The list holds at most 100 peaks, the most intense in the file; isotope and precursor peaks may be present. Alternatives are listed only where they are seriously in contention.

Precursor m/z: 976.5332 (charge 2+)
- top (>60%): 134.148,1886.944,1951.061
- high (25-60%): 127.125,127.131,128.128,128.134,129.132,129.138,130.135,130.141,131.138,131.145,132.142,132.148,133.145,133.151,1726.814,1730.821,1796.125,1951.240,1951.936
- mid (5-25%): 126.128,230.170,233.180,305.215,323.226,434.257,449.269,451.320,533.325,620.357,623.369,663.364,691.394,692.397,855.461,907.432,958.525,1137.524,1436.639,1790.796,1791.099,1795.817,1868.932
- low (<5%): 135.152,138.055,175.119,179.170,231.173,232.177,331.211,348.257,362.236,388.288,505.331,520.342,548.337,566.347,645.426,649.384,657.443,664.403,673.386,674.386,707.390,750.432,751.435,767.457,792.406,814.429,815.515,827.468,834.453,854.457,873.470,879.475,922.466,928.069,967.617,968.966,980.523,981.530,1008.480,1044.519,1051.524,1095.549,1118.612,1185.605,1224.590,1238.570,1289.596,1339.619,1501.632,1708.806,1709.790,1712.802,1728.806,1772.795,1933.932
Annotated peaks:
y1 451.320
y4 767.457
y7 1118.612
b1 434.257
b2 533.325
b5 834.453
b8 1185.605
y2-NH3 548.337
y3-NH3 649.384
y4-NH3 750.432
a2 505.331
whole tag 305.215
reporter ion 126.128
reporter ion 127.125
reporter ion 127.131
reporter ion 128.128
reporter ion 128.134
reporter ion 129.132
reporter ion 129.138
reporter ion 130.135
reporter ion 130.141
reporter ion 131.138
reporter ion 131.145
reporter ion 132.142
reporter ion 132.148
reporter ion 133.145
reporter ion 133.151
reporter ion 134.148
reporter ion 135.152
Leading candidate: (tmtpro)-EVTEAHVDTTNK(tmtpro)
Confidence: 90%
Mass error: +0.6 ppm
Backbone bonds with an ion: 5 of 11
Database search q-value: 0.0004
Organism: Python bivittatus
Stretches of unproven order: T3-A5, H6-D8, T9-N11

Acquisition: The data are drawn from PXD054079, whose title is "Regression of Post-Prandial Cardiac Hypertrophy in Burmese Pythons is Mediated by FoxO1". Material from Python bivittatus was analysed. Experimental condition: material: heart ventricle tissue; mixed: pooled feeding timepoints (TMT multiplex). Protease used: trypsin. What were the spectra measured on? Q Exactive HF-X. Processing: isotope clusters collapsed and converted to charge 1; other peaks left as measured.